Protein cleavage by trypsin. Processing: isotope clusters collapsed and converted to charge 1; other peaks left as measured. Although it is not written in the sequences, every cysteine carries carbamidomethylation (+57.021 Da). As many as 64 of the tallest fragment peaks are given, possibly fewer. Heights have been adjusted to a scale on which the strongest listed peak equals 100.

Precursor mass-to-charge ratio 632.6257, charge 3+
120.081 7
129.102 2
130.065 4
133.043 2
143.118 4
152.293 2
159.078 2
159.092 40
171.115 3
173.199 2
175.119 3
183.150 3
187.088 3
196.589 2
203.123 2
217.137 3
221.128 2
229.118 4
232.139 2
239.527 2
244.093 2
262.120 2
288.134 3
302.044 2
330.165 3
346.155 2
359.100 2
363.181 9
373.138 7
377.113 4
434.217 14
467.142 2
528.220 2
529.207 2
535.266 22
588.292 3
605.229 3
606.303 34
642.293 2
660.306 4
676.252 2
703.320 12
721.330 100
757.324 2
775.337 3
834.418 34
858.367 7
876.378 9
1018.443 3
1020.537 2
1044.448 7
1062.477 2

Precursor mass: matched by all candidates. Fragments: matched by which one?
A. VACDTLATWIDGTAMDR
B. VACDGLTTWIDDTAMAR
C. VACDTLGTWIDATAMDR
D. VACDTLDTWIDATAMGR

Best fit: D
The number of matched b and y ions is 3 for A, 2 for B, 3 for C and 12 for D.

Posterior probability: 99%
Interpreted peaks: 175.119 = y1, 232.139 = y2, 363.181 = y3, 434.217 = y4, 535.266 = y5, 606.303 = y6, 721.330 = y7, 834.418 = y8, 171.115 = b2, 660.306 = b6, 775.337 = b7, 876.378 = b8, 346.155 = y3-17, 588.292 = y6-18, 703.320 = y7-18, 529.207 = b5-18, 642.293 = b6-18, 757.324 = b7-18, 858.367 = b8-18, 1044.448 = b9-18, 143.118 = a2, 229.118 = internal LD, 288.134 = internal TW, 330.165 = internal DTL, 359.100 = internal CDT-18, 377.113 = internal CDT, 133.043 = immonium C(cam), 159.092 = immonium W